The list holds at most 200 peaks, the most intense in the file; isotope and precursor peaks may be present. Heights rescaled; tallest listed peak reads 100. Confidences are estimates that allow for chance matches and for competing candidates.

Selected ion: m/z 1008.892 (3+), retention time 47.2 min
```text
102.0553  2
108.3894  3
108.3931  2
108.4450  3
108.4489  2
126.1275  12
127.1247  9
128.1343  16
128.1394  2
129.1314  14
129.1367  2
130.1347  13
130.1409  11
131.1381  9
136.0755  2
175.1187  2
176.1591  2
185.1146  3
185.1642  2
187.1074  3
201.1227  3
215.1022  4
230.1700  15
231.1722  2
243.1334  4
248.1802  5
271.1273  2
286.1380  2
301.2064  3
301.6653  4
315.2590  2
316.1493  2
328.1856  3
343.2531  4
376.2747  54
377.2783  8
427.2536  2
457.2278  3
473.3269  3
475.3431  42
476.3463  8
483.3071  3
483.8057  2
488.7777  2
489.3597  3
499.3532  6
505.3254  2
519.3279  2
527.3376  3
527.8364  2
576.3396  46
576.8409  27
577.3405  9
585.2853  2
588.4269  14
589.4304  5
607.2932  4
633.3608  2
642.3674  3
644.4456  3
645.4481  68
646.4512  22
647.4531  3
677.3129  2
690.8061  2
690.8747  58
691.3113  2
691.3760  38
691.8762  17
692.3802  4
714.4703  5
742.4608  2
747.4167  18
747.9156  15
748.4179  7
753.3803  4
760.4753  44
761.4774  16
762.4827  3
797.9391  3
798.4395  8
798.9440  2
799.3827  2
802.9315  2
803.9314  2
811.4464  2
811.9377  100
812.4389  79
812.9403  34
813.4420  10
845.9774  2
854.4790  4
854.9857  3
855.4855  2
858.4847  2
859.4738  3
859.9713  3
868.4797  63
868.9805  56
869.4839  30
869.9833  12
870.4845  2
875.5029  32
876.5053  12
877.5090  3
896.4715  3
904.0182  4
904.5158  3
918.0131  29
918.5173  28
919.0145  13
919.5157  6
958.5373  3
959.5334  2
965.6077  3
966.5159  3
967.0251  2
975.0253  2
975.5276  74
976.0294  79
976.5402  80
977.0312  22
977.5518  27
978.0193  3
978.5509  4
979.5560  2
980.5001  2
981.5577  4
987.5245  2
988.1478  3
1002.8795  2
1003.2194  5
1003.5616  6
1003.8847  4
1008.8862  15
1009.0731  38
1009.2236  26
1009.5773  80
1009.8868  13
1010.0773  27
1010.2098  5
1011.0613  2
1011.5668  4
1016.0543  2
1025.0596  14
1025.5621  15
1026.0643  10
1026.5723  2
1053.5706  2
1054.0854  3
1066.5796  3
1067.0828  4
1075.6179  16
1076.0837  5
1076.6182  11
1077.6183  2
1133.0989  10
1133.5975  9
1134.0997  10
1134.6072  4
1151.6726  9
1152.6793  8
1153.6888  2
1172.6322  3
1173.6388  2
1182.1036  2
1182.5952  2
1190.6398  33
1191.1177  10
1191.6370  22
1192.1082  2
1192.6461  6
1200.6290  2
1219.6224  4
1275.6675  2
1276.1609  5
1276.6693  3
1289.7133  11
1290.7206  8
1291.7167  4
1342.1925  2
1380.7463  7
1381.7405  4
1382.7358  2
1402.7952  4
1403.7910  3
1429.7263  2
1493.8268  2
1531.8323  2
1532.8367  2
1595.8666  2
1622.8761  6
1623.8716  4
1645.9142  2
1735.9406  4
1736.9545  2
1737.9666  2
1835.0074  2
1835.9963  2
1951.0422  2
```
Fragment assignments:
811.9377  b(13)(2+)
812.4389  b(13)(2+) iso1
976.0294  b(16)(2+) iso1
975.5276  b(16)(2+)
645.4481  y(4)
868.4797  b(14)(2+)
690.8747  b(11)(2+)
868.9805  b(14)(2+) iso1
376.2747  y(1)
576.3396  b(8)(2+)
760.4753  y(5)
475.3431  y(2)
691.3760  b(11)(2+) iso1
812.9403  b(13)(2+) iso2
1190.6398  y(9)
875.5029  y(6)
869.4839  b(14)(2+) iso2
918.0131  b(15)(2+)
918.5173  b(15)(2+) iso1
576.8409  b(8)(2+) iso1
1009.2236  prec(3+) iso1
1191.6370  y(9) iso1
646.4512  y(4) iso1
747.4167  b(12)(2+)
691.8762  b(11)(2+) iso2
761.4774  y(5) iso1
1075.6179  y(8)
128.1343  reporter
1008.8862  prec(3+)
1025.5621  b(17)(2+) iso1
230.1700  whole tag
747.9156  b(12)(2+) iso1
1025.0596  b(17)(2+)
588.4269  y(3)
129.1314  reporter
130.1347  reporter
919.0145  b(15)(2+) iso2
869.9833  b(14)(2+) iso3
876.5053  y(6) iso1
126.1275  reporter
1289.7133  y(10)
130.1409  reporter
1076.6182  y(8) iso1
813.4420  b(13)(2+) iso3
1026.0643  b(17)(2+) iso2
1133.0989  b(19)(2+)
1134.0997  b(19)(2+) iso2
1133.5975  b(19)(2+) iso1
131.1381  reporter
1151.6726  b(8)
577.3405  b(8)(2+) iso2
127.1247  reporter
1152.6793  b(8) iso1
1290.7206  y(10) iso1
476.3463  y(2) iso1
377.2783  y(1) iso1
1380.7463  b(11)
748.4179  b(12)(2+) iso2
499.3532  b(2)
1622.8761  b(13)
919.5157  b(15)(2+) iso3
1003.5616  prec-NH3(3+) iso1
1192.6461  y(9) iso2
1003.2194  prec-NH3(3+)
589.4304  y(3) iso1
1276.1609  b(22)(2+) iso1
1067.0828  b(18)-H2O(2+) iso1
243.1334  int. IE
1402.7952  y(11)
343.2531  b(1)
1623.8716  b(13) iso1
215.1022  int. VD
1134.6072  b(19)(2+) iso3
692.3802  b(11)(2+) iso3
1291.7167  y(10) iso2
1381.7405  b(11) iso1
1735.9406  b(14)
859.4738  b(14)-H2O(2+)
187.1074  int. VD-CO
966.5159  b(16)-H2O(2+)
328.1856  int. LVD
958.5373  y(7)-H2O
1172.6322  y(9)-H2O
762.4827  y(5) iso2
1403.7910  y(11) iso1
859.9713  b(14)-H2O(2+) iso1
1276.6693  b(22)(2+) iso2
457.2278  int. ELVD
1066.5796  b(18)-H2O(2+)
877.5090  y(6) iso2
201.1227  int. VT
483.3071  b(6)(2+)
647.4531  y(4) iso2
965.6077  b(6)
129.1367  reporter
1002.8795  prec-H2O(3+)
1736.9545  b(14) iso1
959.5334  y(7)-H2O iso1
1026.5723  b(17)(2+) iso3
1531.8323  y(12)
633.3608  b(10)(2+)
1532.8367  y(12) iso1
1173.6388  y(9)-H2O iso1
1493.8268  b(12)
102.0553  immonium E
1835.0074  b(15)
1016.0543  b(17)-H2O(2+)
1182.5952  b(20)-NH3(2+) iso1
1382.7358  b(11) iso2
286.1380  int. GDI
742.4608  y(5)-H2O
802.9315  b(13)-H2O(2+)
1275.6675  b(22)(2+)
967.0251  b(16)-H2O(2+) iso1
1077.6183  y(8) iso2
1737.9666  b(14) iso2
488.7777  y(7)(2+)
316.1493  int. DVT
315.2590  a(1)
128.1394  reporter
1153.6888  b(8) iso2
1835.9963  b(15) iso1
1182.1036  b(20)-NH3(2+)
427.2536  int. LVDV
231.1722  whole tag iso1
483.8057  b(6)(2+) iso1
Possible peptides:
#1 [+229.1629]-IRPQLQADGGDIELVDVTDDGIVK[+229.1629]	very high, 99%
Chemical formula: C126[13C]8H224N32[15N]2O44
Theoretical neutral mass: 3023.6545 Da
Matched intensity: 78%
Cleavages seen: 18 of 23
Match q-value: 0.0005
Organism: Oceanidesulfovibrio marinus
Neutral mass: 3023.654 Da
Residues the ladder does not order: P3-Q6, A7-D8

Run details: The sample under study is from Oceanidesulfovibrio marinus. Sample details: run type: fraction series; strain: CS1; material: cells. The enzyme used for digestion was trypsin. Instrument: Q Exactive Plus (fragmentation by HCD).